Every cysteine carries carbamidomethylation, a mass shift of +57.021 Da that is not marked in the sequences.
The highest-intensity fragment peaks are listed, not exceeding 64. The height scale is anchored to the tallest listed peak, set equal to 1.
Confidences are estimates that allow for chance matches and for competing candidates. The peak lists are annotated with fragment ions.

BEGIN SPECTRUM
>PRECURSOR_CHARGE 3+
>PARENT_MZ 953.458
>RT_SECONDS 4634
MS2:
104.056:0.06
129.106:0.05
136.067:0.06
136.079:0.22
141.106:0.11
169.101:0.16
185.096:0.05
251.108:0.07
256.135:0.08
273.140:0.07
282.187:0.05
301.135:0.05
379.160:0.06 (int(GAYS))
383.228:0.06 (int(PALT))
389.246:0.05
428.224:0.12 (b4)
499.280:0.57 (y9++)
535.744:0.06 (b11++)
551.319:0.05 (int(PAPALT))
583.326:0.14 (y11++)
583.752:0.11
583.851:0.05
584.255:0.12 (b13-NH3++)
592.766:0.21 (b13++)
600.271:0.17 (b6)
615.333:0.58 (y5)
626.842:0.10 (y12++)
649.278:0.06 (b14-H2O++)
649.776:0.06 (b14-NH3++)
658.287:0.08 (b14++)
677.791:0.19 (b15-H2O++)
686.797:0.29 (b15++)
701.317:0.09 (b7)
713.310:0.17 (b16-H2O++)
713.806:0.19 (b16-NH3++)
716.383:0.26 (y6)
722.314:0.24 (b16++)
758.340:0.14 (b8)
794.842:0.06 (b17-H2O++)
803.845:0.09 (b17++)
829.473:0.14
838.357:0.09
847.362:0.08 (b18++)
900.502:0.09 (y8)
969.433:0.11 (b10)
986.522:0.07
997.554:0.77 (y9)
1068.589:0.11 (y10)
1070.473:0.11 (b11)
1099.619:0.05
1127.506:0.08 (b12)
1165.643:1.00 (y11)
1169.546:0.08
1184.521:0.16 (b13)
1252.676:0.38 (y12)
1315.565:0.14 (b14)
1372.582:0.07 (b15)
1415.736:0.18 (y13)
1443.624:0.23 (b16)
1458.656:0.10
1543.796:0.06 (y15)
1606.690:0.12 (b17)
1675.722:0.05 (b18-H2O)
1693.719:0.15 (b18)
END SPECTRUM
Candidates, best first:
1. RVGDGDTGPNTGGMGAYSPAPALTPELEK 0.99
Modified residues: none | Theoretical neutral mass: 2857.3552 Da | Bond coverage: 18 of 28 | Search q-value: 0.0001 | Order not fixed by the main ion series: R1-D4, G5-D6, P9-N10, A22-L23, P25-K29

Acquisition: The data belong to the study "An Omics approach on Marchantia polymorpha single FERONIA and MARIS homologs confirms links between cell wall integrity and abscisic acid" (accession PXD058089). Source species: Marchantia polymorpha. Sample conditions: run type: fraction series; material: thallus with rhizoids; pooled conditions: Tak-1, Tak-2, Mpfer-1, Mpmri-1; extract: strong cation exchange fractionation; fraction: SCX fraction 7. The protein sample was treated with trypsin for digestion. Recorded with HCD fragmentation (instrument: Q Exactive Plus).